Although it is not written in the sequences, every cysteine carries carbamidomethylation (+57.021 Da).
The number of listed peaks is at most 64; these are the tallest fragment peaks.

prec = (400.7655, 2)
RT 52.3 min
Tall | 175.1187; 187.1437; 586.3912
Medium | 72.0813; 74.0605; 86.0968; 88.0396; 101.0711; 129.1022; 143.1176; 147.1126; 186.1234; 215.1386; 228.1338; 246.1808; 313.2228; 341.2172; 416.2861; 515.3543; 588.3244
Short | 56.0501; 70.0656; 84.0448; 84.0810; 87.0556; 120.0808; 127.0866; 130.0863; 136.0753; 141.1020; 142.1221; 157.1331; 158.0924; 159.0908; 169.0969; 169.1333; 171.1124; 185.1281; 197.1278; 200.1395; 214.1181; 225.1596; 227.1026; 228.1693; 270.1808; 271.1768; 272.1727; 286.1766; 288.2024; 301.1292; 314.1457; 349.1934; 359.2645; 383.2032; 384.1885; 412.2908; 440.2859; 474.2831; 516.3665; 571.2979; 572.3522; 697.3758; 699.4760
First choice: TLAVGLVK
Estimated probability: 99%
PTMs: none | Elemental formula: C37H69N9O10 | Calculated mass: 799.5167 Da | Error: -0.4 ppm | Share of listed intensity explained: 65% | Bonds covered: 7 of 7 | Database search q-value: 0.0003 | From protein: Peptidase, M16 family (PBR_1208, D8DZ96) | Neutral mass: 799.516 Da
Fragment ions:
187.1437 → a2
586.3912 → y6
86.0968 → L/I immonium
215.1386 → b2
341.2172 → int. LAVG
72.0813 → V immonium
246.1808 → y2
74.0605 → a1
416.2861 → y4
143.1176 → int. AV-CO
228.1338 → int. AVG
147.1126 → y1
515.3543 → y5
129.1022 → y1-H2O
270.1808 → int. VGL
171.1124 → int. AV
84.0810 → K-NH3 immonium
130.0863 → y1-NH3
286.1766 → b3
699.4760 → y7
157.1331 → int. LA-CO
185.1281 → int. LA
359.2645 → y3
197.1278 → b2-H2O
228.1693 → y2-H2O

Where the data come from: This one is from Segatella baroniae B14. Protease: trypsin. Instrument: Q Exactive HF, HCD.